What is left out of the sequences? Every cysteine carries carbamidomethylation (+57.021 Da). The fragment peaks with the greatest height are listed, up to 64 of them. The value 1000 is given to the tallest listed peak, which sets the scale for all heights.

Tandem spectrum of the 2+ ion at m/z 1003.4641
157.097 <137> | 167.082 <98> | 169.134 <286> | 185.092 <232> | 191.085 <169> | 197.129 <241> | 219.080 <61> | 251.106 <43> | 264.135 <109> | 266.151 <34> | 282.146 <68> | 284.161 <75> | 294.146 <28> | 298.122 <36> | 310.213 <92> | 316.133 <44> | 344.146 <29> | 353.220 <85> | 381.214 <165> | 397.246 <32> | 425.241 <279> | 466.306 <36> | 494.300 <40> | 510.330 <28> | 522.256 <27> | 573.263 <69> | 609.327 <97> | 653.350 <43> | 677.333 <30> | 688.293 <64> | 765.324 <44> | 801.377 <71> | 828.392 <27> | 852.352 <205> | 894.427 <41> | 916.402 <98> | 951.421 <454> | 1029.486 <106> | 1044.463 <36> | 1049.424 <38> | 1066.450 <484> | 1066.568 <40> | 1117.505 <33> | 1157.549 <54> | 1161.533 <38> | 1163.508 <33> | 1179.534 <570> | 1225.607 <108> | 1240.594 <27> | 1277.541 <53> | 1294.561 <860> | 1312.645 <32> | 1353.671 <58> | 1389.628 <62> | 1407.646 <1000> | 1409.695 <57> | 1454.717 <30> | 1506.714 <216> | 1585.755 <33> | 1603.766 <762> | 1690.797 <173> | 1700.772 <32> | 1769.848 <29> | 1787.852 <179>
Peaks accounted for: int. PS-28 = 157.097; int. PS-18 = 167.082; int. PV-28 = 169.134; int. PS = 185.092; a2 = 191.085; int. PV = 197.129; b2 = 219.080; y2 = 251.106; int. PSP-18 = 264.135; int. SPV-18 = 266.151; int. PSP = 282.146; int. SPV = 284.161; b3-18 = 298.122; int. PVL = 310.213; b3 = 316.133; int. DID = 344.146; int. PSPV = 381.214; int. SPVL = 397.246; int. PVLD = 425.241; int. PSPVL = 494.300; int. PSPVLD = 609.327; int. PVLDID = 653.350; y6 = 765.324; y7 = 852.352; y16^2 = 894.427; y8 = 951.421; y9-17 = 1049.424; y9 = 1066.450; y10-18 = 1161.533; y10 = 1179.534; y11-17 = 1277.541; y11 = 1294.561; y12-18 = 1389.628; y12 = 1407.646; y13 = 1506.714; y14-18 = 1585.755; y14 = 1603.766; y15 = 1690.797; y16-18 = 1769.848; y16 = 1787.852
Likeliest peptide: SMPSPVLDIDVSRDDQTM (secure)
Modified residues: none; Precursor mass error: +0.2 ppm; Intensity explained: 86%; Protein: U3 small nucleolar RNA-associated protein 15 homolog (CELE_Y23H5B.5, Q9N477); Residues: 299-316; Species: Caenorhabditis elegans; Measured neutral mass: 2004.914 Da; Order not fixed by the main ion series: S1-M2, R13-Q16, T17-M18

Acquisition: The sample derives from Caenorhabditis elegans. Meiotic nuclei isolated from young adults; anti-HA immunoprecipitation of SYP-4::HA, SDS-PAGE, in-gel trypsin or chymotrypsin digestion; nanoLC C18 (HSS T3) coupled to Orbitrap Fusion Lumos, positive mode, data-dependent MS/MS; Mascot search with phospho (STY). Sample conditions: strain: syp-4::ha(ie29); gfp::cosa-1(meIs8); genotype: HA-tagged SYP-4, GFP-tagged COSA-1; material: meiotic nuclei from germline; time: young adult (48 hours after L1); medium: peptone-enriched nematode growth medium with E. coli OP50; treatment: bait: anti-HA antibody (SYP-4::HA); extract: anti-HA immunoprecipitation, in-gel digestion. The proteins underwent chymotrypsin digestion.